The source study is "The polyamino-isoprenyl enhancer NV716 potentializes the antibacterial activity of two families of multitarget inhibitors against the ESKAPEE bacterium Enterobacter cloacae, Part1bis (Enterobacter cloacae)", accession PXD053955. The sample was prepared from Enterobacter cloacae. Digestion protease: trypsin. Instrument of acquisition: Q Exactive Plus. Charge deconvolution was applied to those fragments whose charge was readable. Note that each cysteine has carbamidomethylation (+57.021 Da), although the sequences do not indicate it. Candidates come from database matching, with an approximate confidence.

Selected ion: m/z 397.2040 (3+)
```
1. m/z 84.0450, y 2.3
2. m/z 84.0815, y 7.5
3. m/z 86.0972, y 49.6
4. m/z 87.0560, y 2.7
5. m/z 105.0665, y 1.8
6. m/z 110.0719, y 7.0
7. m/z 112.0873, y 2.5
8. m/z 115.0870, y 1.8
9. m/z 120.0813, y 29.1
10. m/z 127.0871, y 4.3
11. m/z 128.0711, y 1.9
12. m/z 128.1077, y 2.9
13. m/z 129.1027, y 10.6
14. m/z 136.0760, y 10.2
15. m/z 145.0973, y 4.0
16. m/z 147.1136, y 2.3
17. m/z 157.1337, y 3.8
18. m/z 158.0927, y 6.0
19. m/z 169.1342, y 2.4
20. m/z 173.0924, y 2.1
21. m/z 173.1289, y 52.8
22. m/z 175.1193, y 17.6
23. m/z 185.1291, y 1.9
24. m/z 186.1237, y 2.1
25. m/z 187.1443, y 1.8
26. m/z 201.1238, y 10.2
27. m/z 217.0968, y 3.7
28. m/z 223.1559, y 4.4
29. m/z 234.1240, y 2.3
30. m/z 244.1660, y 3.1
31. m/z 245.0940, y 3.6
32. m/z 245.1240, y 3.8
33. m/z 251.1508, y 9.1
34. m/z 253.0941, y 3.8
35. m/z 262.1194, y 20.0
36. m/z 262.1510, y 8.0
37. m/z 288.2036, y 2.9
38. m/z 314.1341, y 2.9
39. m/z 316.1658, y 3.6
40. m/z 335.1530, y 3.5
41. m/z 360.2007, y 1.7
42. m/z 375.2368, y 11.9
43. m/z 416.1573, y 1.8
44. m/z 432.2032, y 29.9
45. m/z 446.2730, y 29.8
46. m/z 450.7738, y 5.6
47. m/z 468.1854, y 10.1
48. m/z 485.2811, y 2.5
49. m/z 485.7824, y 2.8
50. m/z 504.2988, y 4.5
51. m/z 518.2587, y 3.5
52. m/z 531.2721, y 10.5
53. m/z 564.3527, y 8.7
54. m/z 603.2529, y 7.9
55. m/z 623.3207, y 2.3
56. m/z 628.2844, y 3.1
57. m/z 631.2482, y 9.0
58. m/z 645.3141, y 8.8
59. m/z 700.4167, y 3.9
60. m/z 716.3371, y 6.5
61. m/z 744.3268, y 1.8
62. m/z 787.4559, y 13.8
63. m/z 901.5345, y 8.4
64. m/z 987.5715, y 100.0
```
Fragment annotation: y1+ (175.12), y2+ (262.15), y3+ (375.24), y4+ (446.27), b4+ (468.19), b5+ (631.25), b6+ (744.33), y1-NH3+ (158.09), y2-NH3+ (245.12), a5+ (603.25), a6+ (716.34), HDY internal (416.16), immonium Q-NH3 (84.05), immonium L/I (86.10), immonium H (110.07), immonium R-NH3 (112.09), immonium Y (136.08)
Assignment: SQHDYIALSR
Conf.: confident
Mods: none
Calculated mass: 1188.5887 Da
Error: +1.2 ppm
Matched intensity: 31%
Bonds covered: 6 of 9
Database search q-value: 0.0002